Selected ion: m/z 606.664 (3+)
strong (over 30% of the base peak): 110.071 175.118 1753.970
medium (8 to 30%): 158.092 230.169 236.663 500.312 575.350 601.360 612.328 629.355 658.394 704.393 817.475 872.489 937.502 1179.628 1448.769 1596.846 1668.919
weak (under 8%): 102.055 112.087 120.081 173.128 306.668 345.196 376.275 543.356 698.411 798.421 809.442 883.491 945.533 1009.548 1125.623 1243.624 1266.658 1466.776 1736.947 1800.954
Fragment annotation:
175.118,y1 +R
575.350,y5
704.393,y6 +E
817.475,y7 +L
945.533,y8 +Q
500.312,b2 +(tmt)-NR
629.355,b3 +E
1243.624,b8
158.092,y1-NH3
1125.623,y10-CH4SO
612.328,b3-NH3
306.668,b3-NH3²⁺
809.442,b5-CH4SO
937.502,b6-CH4SO
1179.628,b8-CH4SO
1266.658,b9-CH4SO
1466.776,b11-CH4SO
601.360,a3
102.055,E immonium
112.087,R-NH3 immonium
230.169,cleaved tag
Putative IDs:
#1 (tmt)-NREPM(ox)QLESLSIR [99%]
Backbone bonds with an ion: 7 of 12 | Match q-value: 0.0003 | Residues the ladder does not order: N1-R2, P4-M5, S9-I12

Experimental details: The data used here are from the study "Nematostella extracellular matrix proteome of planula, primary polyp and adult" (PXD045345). Sample species: Nematostella vectensis. Conditions of this sample: material: decellularized mesoglea (extracellular matrix). The proteins had been digested by trypsin. Mass spectrometer used: Q Exactive.